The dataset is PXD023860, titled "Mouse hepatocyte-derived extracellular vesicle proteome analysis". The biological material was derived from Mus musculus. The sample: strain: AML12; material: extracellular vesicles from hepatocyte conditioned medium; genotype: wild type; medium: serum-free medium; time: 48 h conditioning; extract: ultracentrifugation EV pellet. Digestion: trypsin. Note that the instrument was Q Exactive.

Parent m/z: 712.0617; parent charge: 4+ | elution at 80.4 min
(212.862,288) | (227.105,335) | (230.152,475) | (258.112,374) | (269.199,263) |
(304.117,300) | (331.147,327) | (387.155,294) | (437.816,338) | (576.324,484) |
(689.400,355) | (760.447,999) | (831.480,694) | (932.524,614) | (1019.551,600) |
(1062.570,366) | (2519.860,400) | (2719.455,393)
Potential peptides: no peptide assigned